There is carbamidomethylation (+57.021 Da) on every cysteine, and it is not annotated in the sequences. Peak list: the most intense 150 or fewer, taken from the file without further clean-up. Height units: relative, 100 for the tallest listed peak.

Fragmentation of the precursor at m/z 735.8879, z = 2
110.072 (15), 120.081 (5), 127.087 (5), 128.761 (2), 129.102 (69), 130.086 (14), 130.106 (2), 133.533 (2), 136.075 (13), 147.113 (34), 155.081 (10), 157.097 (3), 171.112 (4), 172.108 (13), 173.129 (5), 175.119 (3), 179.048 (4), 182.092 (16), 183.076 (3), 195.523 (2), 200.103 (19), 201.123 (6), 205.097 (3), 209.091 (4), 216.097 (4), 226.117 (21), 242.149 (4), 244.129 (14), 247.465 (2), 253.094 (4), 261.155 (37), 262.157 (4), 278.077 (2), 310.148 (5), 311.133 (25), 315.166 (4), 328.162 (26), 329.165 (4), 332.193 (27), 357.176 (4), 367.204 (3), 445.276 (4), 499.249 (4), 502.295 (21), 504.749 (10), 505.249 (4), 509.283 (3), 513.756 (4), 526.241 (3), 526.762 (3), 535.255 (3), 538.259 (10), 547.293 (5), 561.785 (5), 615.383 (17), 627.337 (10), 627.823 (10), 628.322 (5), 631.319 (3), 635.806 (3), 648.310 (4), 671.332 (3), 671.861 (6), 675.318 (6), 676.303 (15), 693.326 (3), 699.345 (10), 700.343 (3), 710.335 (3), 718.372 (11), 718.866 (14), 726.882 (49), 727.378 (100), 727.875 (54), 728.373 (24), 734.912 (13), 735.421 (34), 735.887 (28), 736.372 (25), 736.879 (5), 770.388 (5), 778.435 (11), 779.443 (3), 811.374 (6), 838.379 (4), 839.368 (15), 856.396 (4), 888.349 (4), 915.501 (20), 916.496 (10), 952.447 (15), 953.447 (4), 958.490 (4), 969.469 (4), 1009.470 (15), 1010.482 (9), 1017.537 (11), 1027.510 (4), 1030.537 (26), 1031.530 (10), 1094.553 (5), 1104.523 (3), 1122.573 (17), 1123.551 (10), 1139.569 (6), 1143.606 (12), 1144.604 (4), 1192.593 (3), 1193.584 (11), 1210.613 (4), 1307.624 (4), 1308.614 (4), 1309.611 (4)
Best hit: QAQIDHYLGLANK
Confidence: 0.99
Runners-up: none in contention
Formula: C65H103N19O20; Mass error: -1.0 ppm; Matched intensity: 75%; Bond coverage: 12 of 12; Source protein: Reticulon-4 (RTN4, Q9NQC3); Protein's organism: Homo sapiens; Observed mass: 1469.761 Da; Residues the ladder does not order: none
Annotation:
  110.072 H immonium
  129.102 y1-H2O
  130.086 y1-NH3
  130.106 y1-H2O M+1
  136.075 Y immonium
  147.113 y1
  171.112 internal LG
  172.108 a2
  182.092 b2-H2O
  183.076 b2-NH3
  200.103 b2
  242.149 internal QI
  244.129 y2-NH3
  253.094 internal DH
  261.155 y2
  262.157 y2 M+1
  310.148 b3-H2O
  311.133 b3-NH3
  315.166 y3-NH3
  328.162 b3
  329.165 b3 M+1
  332.193 y3
  357.176 internal QID
  445.276 y4
  502.295 y5
  504.749 b9-H2O²⁺
  505.249 b9-H2O²⁺ M+1
  513.756 b9²⁺
  538.259 b5-H2O
  561.785 b10-NH3²⁺
  615.383 y6
  627.337 y11-H2O²⁺
  627.823 y11-NH3²⁺
  628.322 y11-NH3²⁺ M+1
  671.861 y12²⁺
  675.318 b6-H2O
  676.303 b6-NH3
  693.326 b6
  726.882 precursor-H2O²⁺
  727.378 precursor-NH3²⁺
  727.875 precursor-NH3²⁺ M+1
  728.373 precursor-NH3²⁺ M+2
  735.887 precursor²⁺
  778.435 y7
  779.443 y7 M+1
  838.379 b7-H2O
  839.368 b7-NH3
  856.396 b7
  915.501 y8
  952.447 b8-NH3
  953.447 b8-NH3 M+1
  969.469 b8
  1009.470 b9-NH3
  1010.482 b9-NH3 M+1
  1030.537 y9
  1122.573 b10-NH3
  1139.569 b10
  1143.606 y10
  1144.604 y10 M+1
  1192.593 b11-H2O
  1193.584 b11-NH3
  1210.613 b11
  1307.624 b12-NH3

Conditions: Sample organism: Homo sapiens. Conditions of this sample: run type: fraction series; strain: Hep3B; material: cells; health: hepatocellular carcinoma; method: Q Exactive, data-dependent LC-MS/MS; fraction: fraction 7. Fragmentation type: HCD.